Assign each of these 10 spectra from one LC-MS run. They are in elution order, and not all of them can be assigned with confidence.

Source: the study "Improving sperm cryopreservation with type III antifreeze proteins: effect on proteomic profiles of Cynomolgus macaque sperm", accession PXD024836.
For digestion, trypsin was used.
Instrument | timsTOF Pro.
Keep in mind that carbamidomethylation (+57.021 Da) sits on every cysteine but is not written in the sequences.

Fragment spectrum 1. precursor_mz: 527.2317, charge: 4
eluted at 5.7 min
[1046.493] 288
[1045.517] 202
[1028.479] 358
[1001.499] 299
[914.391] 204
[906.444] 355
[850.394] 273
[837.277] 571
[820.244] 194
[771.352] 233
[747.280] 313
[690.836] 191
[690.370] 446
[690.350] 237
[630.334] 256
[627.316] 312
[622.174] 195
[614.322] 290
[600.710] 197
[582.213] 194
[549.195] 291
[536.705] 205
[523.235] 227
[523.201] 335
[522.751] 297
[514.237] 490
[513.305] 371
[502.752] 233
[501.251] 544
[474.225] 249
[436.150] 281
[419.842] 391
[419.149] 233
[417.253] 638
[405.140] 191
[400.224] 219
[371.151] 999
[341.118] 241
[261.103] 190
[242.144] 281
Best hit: HNHCCQPKPPCCIK(+43.01)AR [0.40]
Precursor neutral mass: 2104.898 Da
Assignments:
m/z 371.151: b(3)-H2O
m/z 400.224: y(3)-NH3
m/z 417.253: y(3)
m/z 419.149: b(6)^2+
m/z 474.225: y(7)^2+
m/z 513.305: y(4)-NH3
m/z 514.237: y(8)-NH3^2+
m/z 522.751: y(8)^2+
m/z 523.201: b(8)-NH3^2+
m/z 549.195: b(4)
m/z 690.370: y(5)
m/z 690.836: y(11)-NH3^2+
m/z 820.244: b(6)-NH3
m/z 837.277: b(6)
m/z 850.394: y(6)

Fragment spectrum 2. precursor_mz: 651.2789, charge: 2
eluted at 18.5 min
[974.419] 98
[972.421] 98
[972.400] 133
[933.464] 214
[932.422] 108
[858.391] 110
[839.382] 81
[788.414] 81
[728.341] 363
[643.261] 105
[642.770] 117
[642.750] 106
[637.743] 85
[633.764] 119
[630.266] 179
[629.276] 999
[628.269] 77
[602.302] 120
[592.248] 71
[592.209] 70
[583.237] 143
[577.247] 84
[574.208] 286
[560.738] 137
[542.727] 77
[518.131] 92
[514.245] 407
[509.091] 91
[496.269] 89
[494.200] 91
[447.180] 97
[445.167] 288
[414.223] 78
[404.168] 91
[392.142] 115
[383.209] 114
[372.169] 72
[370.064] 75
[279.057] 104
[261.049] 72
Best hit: (-18.01)-EAFDEVDMAHR [0.75]
Precursor neutral mass: 1300.543 Da
Assignments:
m/z 383.209: y(3)
m/z 392.142: internal-FDE
m/z 445.167: b(4)
m/z 514.245: y(4)
m/z 574.208: b(5)
m/z 629.276: y(5)
m/z 642.770: precursor-NH3^2+
m/z 728.341: y(6)
m/z 839.382: y(7)-H2O
m/z 972.421: y(8)

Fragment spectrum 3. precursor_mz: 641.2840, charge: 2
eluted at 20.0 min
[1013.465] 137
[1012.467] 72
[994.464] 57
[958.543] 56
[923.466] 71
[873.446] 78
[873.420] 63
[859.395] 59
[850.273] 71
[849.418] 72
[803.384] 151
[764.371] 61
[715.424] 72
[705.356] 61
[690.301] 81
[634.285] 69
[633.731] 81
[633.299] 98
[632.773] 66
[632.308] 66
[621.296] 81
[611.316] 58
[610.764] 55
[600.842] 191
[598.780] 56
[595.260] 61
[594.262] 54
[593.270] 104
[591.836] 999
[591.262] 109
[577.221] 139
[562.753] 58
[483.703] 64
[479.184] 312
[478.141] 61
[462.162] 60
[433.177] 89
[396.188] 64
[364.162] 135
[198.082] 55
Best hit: T(-18.01)GEYSGIIDCGK [0.60]; else TGE(-18.01)YSGIIDCGK [0.25]
The fragments leave the site open.
Precursor neutral mass: 1280.553 Da
Assignments for the first candidate:
m/z 364.162: y(3)
m/z 433.177: b(4)
m/z 462.162: y(4)-NH3
m/z 479.184: y(4)
m/z 562.753: y(10)-NH3^2+
m/z 577.221: b(6)
m/z 591.262: y(11)-NH3^2+
m/z 632.773: precursor-NH3^2+
m/z 690.301: b(7)
m/z 705.356: y(6)
m/z 803.384: b(8)
m/z 849.418: y(8)
m/z 994.464: y(9)-H2O
m/z 1012.467: y(9)

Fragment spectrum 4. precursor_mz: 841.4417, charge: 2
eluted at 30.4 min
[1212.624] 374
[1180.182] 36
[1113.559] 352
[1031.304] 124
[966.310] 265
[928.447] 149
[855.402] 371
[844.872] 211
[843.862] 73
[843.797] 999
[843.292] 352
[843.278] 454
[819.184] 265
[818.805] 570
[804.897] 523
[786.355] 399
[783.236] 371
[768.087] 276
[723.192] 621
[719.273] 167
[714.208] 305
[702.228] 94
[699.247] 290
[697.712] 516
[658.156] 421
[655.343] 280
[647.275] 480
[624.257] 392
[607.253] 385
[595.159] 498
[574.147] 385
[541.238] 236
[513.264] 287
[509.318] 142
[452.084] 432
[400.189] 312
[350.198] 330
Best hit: VEQLVGKPALDMEPR [0.75]
Precursor neutral mass: 1680.869 Da
Assignments:
m/z 509.318: b(10)-H2O^2+
m/z 647.275: y(5)
m/z 928.447: y(8)
m/z 1113.559: y(10)
m/z 1212.624: y(11)

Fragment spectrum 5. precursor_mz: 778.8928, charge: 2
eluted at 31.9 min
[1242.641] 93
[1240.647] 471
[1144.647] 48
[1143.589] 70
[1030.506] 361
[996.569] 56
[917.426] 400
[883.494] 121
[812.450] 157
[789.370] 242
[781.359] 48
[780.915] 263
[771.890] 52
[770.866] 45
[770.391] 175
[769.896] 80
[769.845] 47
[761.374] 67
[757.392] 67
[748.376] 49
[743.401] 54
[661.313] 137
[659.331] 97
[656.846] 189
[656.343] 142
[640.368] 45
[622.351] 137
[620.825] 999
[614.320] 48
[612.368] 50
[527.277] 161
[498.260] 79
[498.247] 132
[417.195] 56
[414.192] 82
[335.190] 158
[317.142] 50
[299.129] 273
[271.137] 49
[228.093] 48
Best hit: TGSAPILQQYYSTK [0.99]
PTMs: none; Precursor neutral mass: 1555.771 Da
Assignments:
m/z 228.093: b(3)-H2O
m/z 299.129: b(4)-H2O
m/z 317.142: b(4)
m/z 335.190: y(3)
m/z 414.192: b(5)
m/z 498.247: y(4)
m/z 527.277: b(6)
m/z 620.825: y(10)^2+
m/z 622.351: b(7)-H2O
m/z 656.343: y(11)^2+
m/z 656.846: y(11)^2+ isotope
m/z 661.313: y(5)
m/z 743.401: internal-PILQQY
m/z 769.896: precursor-H2O^2+
m/z 789.370: y(6)
m/z 917.426: y(7)
m/z 1030.506: y(8)
m/z 1143.589: y(9)
m/z 1240.647: y(10)

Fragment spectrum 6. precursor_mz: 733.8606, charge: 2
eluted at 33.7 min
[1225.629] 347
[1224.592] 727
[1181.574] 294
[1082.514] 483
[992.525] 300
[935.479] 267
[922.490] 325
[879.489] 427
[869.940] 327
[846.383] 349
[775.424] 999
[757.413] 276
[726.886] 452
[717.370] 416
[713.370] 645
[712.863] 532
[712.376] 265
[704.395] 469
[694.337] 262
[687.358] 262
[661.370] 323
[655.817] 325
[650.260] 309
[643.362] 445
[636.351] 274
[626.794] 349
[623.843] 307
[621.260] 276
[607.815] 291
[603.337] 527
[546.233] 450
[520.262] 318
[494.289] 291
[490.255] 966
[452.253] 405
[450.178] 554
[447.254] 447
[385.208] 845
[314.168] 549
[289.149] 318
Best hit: IEAACFATIK(+43.01)DGK [0.85]
PTMs: carbamylation on K10; Precursor neutral mass: 1465.707 Da
Assignments:
m/z 314.168: b(3)
m/z 385.208: b(4)
m/z 450.178: internal-AACF
m/z 490.255: y(4)
m/z 603.337: y(5)
m/z 687.358: y(6)-NH3
m/z 704.395: y(6)
m/z 757.413: y(7)-H2O
m/z 775.424: y(7)
m/z 846.383: b(8)-H2O
m/z 922.490: y(8)
m/z 1082.514: y(9)
m/z 1224.592: y(11)

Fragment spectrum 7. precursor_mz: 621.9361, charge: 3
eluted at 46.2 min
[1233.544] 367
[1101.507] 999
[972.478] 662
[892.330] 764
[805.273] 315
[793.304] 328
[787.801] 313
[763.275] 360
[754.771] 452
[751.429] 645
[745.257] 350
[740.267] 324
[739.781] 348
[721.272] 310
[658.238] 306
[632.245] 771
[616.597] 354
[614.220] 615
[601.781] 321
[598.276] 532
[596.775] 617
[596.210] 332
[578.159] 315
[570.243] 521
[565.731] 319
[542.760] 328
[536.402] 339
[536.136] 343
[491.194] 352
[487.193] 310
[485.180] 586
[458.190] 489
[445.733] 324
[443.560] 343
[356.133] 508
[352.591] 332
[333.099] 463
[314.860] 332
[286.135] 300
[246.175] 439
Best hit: HMSEFMECN(-17.03)LNELVK [0.20]; else HMSEFMECNLN(-17.03)ELVK [0.20]
The fragments leave the site open.
Precursor neutral mass: 1862.786 Da
Assignments for the first candidate:
m/z 246.175: y(2)
m/z 356.133: b(3)
m/z 485.180: b(4)
m/z 542.760: y(9)-NH3^2+
m/z 632.245: b(5)
m/z 763.275: b(6)
m/z 892.330: b(7)
m/z 972.478: y(8)
m/z 1101.507: y(9)

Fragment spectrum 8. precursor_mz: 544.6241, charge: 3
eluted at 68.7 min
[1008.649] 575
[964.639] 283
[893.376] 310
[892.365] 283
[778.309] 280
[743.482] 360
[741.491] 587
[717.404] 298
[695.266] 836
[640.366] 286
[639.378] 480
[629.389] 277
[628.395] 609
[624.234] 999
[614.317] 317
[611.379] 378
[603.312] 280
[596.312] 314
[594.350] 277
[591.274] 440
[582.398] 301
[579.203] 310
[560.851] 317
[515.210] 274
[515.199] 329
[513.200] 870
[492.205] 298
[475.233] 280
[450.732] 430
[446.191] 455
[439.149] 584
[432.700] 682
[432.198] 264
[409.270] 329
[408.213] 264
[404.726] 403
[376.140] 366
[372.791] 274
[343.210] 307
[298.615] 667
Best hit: HDADGQAT(-18.01)LLNLLLR [0.40]
Precursor neutral mass: 1630.850 Da
Assignments:
m/z 439.149: b(4)
m/z 446.191: b(9)^2+
m/z 611.379: y(5)-NH3
m/z 624.234: b(6)
m/z 695.266: b(7)
m/z 741.491: y(6)
m/z 778.309: b(8)
m/z 1008.649: y(9)

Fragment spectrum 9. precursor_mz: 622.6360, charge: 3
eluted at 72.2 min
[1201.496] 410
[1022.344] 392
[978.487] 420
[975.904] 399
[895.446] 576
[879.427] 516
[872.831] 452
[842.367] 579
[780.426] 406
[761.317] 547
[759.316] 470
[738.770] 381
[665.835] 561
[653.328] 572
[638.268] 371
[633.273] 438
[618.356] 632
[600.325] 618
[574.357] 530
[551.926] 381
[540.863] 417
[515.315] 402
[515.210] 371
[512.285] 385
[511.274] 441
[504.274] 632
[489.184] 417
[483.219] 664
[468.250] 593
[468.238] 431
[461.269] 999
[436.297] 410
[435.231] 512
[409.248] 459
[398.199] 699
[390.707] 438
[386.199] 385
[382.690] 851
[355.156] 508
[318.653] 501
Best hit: LMCPQEIVDYIADK(+43.01)K [0.20]; else LMCPQEIVDYIADKK(+43.01) [0.15]
The fragments leave the site open.
Precursor neutral mass: 1864.886 Da
Assignments for the first candidate:
m/z 504.274: y(4)
m/z 600.325: y(5)-NH3
m/z 759.316: b(6)
m/z 780.426: y(6)
m/z 895.446: y(7)

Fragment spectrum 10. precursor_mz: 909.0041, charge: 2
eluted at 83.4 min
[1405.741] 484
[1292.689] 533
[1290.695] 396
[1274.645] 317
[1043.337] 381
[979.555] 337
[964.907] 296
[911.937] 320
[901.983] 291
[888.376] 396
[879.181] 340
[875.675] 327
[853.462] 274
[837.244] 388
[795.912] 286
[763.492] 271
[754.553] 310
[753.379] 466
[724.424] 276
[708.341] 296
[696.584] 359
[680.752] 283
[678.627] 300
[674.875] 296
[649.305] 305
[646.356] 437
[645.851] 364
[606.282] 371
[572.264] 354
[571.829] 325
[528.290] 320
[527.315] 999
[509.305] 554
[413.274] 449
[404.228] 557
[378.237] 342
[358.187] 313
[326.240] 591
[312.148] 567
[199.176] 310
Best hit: IIVSNPVDILSYVAWK [0.90]
PTMs: none; Precursor neutral mass: 1815.994 Da
Assignments:
m/z 199.176: a(2)
m/z 326.240: b(3)
m/z 404.228: y(3)
m/z 413.274: b(4)
m/z 509.305: b(5)-H2O
m/z 527.315: b(5)
m/z 645.851: y(11)^2+
m/z 646.356: y(11)^2+ isotope
m/z 753.379: y(6)
m/z 795.912: y(14)^2+
m/z 979.555: y(8)
m/z 1290.695: y(11)